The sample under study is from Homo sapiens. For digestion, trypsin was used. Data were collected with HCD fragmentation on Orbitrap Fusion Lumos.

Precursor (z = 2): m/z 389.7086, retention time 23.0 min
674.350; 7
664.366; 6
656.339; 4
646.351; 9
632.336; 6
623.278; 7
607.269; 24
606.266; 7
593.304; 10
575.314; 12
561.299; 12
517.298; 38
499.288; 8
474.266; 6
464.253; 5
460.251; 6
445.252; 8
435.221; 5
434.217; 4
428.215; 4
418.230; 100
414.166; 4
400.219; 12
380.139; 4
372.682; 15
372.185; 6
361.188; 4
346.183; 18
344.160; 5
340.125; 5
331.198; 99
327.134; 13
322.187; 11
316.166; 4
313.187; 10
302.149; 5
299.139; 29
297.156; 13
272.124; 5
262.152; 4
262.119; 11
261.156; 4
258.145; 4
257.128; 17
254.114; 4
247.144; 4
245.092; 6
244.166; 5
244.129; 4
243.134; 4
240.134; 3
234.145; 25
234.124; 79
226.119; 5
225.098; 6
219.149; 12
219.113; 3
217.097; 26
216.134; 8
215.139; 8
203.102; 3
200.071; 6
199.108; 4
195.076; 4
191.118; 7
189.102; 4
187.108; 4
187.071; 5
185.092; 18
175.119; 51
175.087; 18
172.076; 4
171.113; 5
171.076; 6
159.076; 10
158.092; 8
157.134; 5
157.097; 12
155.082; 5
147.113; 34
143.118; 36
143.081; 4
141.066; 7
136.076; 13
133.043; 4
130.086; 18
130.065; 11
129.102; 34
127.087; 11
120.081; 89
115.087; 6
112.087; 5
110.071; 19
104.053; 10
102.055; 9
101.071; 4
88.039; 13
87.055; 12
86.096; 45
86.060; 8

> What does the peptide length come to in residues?
The peptide has 7 residues.

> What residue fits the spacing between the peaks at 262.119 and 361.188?
Delta = 99.069; match: valine (V) (residue mass 99.068).

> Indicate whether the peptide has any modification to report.
Nope.

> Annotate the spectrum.
147.113 y1
234.145 y2
331.198 y3
418.230 y4
517.298 y5
664.366 y6
262.119 b2
361.188 b3
129.102 y1-H2O
130.086 y1-NH3
216.134 y2-H2O
313.187 y3-H2O
400.219 y4-H2O
499.288 y5-H2O
646.351 y6-H2O
245.092 b2-NH3
344.160 b3-NH3
87.055 a1
234.124 a2
157.097 internal SP-CO
185.092 internal SP
187.108 internal VS
219.149 internal FV-CO
247.144 internal FV
254.114 internal SPS-H2O
272.124 internal SPS
120.081 immonium F

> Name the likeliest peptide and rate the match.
{"NFVSPSK": "near certain"}